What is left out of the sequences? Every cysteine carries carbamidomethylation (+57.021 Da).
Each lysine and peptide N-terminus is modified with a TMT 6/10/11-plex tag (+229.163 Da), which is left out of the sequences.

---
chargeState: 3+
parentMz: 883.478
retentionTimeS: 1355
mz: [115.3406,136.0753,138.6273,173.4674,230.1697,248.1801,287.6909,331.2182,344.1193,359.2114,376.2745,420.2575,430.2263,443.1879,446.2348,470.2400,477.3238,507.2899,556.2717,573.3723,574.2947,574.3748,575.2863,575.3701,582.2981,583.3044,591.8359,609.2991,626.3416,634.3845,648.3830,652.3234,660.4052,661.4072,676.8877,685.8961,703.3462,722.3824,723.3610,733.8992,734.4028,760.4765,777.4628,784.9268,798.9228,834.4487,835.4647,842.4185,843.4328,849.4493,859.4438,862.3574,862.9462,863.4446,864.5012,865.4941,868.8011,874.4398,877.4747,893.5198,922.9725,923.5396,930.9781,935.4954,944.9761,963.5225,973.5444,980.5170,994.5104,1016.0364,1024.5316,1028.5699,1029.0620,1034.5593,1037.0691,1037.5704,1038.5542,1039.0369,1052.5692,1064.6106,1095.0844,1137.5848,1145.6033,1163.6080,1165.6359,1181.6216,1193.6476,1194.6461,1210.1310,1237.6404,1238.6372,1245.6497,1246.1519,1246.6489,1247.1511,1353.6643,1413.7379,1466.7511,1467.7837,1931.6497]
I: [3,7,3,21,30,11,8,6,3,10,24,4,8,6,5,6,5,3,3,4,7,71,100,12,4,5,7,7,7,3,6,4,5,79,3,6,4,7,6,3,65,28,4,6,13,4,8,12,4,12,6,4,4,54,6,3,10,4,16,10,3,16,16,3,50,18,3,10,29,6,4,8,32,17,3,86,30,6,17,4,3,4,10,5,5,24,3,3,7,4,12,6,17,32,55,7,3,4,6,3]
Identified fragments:
- immonium Y, 136.08
- cleaved tag, 230.17
- y(3)++, 287.69
- a(1)+, 331.22
- b(1)+, 359.21
- y(1)+, 376.27
- b(5)++, 430.23
- b(6)-NH3++, 470.24
- y(2)+, 477.32
- y(3)+, 574.37
- b(3)+, 575.29
- b(8)++, 591.84
- b(9)++, 648.38
- y(4)+, 661.41
- b(10)++, 676.89
- b(4)+, 703.35
- b(11)++, 734.40
- y(5)+, 760.48
- b(12)++, 798.92
- b(5)-NH3+, 842.42
- b(5)+, 859.44
- b(13)++, 863.44
- precursor-H2O+++, 877.47
- y(6)+, 923.54
- b(14)++, 944.98
- y(15)++, 973.54
- b(15)++, 994.51
- y(16)-H2O++, 1028.57
- y(16)-NH3++, 1029.06
- y(16)++, 1037.57
- y(17)++, 1095.08
- y(18)++, 1145.60
- y(8)-H2O+, 1163.61
- b(8)-NH3+, 1165.64
- y(8)+, 1181.62
- y(10)+, 1353.66
- y(11)+, 1466.75
Peptide matches:
  ETDQRPLLLGDEEYVSPTK: near certain, 99%
Modified residues: only the fixed ones; Monoisotopic mass: 2647.4111 Da; Intensity explained: 62%; Cleavages seen: 16 of 18; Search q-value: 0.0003; Protein: SPX domain-containing protein (CTHT_0004940, G0RY04); Protein positions: 428-446; Order taken from the database: P6-L8

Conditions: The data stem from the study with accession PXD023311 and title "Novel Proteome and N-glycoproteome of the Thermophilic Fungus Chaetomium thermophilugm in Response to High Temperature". The sample was sourced from Thermochaetoides thermophila. Sample details: strain: CGMCC 3.17990; material: mycelium; medium: CCM medium; time: 3 days growth; temperature: 30, 50 and 55 °C mixed in one TMT set; fraction: 7. Digested with trypsin. Fragmentation: HCD; instrument: Q Exactive Plus.